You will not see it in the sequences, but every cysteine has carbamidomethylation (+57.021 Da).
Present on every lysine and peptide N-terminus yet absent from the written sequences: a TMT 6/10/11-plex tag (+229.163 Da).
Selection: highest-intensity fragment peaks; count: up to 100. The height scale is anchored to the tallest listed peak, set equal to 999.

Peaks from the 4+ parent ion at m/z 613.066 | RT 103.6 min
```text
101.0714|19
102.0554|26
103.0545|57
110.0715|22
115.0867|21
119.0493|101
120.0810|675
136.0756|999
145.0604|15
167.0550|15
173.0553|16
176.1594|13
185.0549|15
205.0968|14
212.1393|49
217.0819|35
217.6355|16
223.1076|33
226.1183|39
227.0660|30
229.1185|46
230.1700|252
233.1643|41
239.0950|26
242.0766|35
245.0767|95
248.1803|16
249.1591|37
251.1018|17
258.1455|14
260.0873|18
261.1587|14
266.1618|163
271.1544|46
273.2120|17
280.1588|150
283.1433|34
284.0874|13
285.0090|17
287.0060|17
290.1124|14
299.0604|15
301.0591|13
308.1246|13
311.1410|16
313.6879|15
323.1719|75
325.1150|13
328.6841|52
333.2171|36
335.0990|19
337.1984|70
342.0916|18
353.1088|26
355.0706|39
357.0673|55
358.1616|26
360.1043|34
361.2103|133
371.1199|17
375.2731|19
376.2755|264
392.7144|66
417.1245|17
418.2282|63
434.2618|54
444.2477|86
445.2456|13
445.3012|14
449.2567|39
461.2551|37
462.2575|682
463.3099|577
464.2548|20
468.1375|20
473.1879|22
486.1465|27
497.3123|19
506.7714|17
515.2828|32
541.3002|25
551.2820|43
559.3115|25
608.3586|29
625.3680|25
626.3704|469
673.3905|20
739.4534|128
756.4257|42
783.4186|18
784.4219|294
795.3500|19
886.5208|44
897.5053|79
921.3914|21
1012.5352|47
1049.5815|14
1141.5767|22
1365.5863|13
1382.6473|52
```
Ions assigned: 101.0714 -> imm(Q); 102.0554 -> imm(E); 120.0810 -> imm(F); 136.0756 -> imm(Y); 145.0604 -> int(GS); 173.0553 -> int(DG); 217.0819 -> int(DE-CO); 223.1076 -> int(SY-CO); 226.1183 -> int(PQ); 227.0660 -> int(DE-H2O); 229.1185 -> int(LD); 230.1700 -> intact tag; 233.1643 -> int(FL-CO); 242.0766 -> int(DGS-H2O); 245.0767 -> int(DE); 251.1018 -> int(SY); 260.0873 -> int(DGS); 261.1587 -> int(FL); 283.1433 -> int(YF-CO); 290.1124 -> int(GSY-H2O); 308.1246 -> int(GSY); 311.1410 -> int(YF); 313.6879 -> y3(2+); 323.1719 -> int(PPQ); 333.2171 -> a1; 342.0916 -> int(DED-H2O); 358.1616 -> int(LDE); 360.1043 -> int(DED); 361.2103 -> b1; 376.2755 -> y1; 417.1245 -> int(DEDG); 434.2618 -> a2; 444.2477 -> b2-H2O; 445.3012 -> y2-H2O; 462.2575 -> b2; 463.3099 -> y2; 473.1879 -> int(LDED); 541.3002 -> b3-H2O; 551.2820 -> int(PPQLD); 559.3115 -> b3; 608.3586 -> y3-H2O; 626.3704 -> y3; 739.4534 -> y4; 756.4257 -> a5; 784.4219 -> b5; 886.5208 -> y5; 897.5053 -> b6; 1012.5352 -> b7; 1049.5815 -> y6; 1141.5767 -> b8; 1382.6473 -> b11-H2O
Assignment: MTPPQLDEDGSYFLYSK [firm]
Molecular formula: C106[13C]8H171N21[15N]2O34S | Monoisotopic mass: 2448.2289 Da | Explained intensity: 78% | Backbone bonds with an ion: 13 of 16 | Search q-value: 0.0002 | Neutral mass: 2448.235 Da

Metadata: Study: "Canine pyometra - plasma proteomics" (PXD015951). The specimen is from Canis lupus familiaris. Digested with trypsin. Instrument used: Q Exactive Plus.